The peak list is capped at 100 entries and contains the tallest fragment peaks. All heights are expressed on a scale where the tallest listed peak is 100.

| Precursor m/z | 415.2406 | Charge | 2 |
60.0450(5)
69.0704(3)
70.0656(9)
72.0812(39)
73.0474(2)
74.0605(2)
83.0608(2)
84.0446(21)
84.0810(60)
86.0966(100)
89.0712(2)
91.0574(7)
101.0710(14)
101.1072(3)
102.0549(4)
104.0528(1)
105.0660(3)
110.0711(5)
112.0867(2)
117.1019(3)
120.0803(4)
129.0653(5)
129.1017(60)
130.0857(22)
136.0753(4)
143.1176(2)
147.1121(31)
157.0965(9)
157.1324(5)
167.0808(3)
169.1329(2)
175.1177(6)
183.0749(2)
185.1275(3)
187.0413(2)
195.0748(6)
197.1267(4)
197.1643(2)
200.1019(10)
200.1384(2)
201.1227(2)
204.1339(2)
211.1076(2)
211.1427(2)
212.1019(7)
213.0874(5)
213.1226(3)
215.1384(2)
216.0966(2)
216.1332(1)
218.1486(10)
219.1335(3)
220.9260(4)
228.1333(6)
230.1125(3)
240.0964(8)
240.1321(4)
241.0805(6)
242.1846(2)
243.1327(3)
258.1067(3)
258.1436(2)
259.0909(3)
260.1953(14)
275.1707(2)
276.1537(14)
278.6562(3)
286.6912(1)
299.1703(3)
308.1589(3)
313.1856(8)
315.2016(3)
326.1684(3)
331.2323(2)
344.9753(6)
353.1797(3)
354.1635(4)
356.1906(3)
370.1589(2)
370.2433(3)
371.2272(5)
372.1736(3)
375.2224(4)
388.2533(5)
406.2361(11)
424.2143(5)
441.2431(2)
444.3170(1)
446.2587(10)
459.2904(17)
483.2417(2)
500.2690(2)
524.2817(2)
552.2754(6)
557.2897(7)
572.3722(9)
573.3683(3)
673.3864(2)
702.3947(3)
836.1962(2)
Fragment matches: 147.1121: y1 +K, 260.1953: y2 +L, 388.2533: y3 +Q, 459.2904: y4 +A, 572.3722: y5 +I, 286.6912: y5++, 258.1067: b2 +QE, 129.1017: y1-H2O, 130.0857: y1-NH3, 242.1846: y2-H2O, 370.2433: y3-H2O, 371.2272: y3-NH3, 240.0964: b2-H2O, 241.0805: b2-NH3, 353.1797: b3-H2O, 354.1635: b3-NH3, 424.2143: b4-H2O, 552.2754: b5-H2O, 101.0710: a1, 230.1125: a2, 406.2361: parent-H2O++, 313.1856: int. IAQ, 84.0446: immonium E-H2O, 84.0810: immonium K-NH3, 86.0966: immonium L/I, 101.1072: immonium K, 102.0549: immonium E
Suggested sequence: QEIAQLK
Probability correct: 98%
PTMs: none
Explained intensity: 58%
Bond coverage: 5 of 6
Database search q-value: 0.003
From protein: non-specific protein-tyrosine kinase (NITMOv2_3413, A0A0K2GFR4)
Location: 318-324
Organism: Nitrospira moscoviensis
Neutral mass: 828.467 Da
Stretches of unproven order: Q1-E2

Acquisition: This one is from Nitrospira moscoviensis. Sample details: run type: fraction series; strain: M-1; genome: NZ_CP011801.1; material: cells; medium: NOB mineral salts medium with nitrite; setting: membrane bioreactor, steady state; extract: soluble protein fraction, high pH reversed-phase fractionated; fraction: high pH fraction 2. Enzyme used for proteolysis: trypsin. Spectra were acquired on Q Exactive.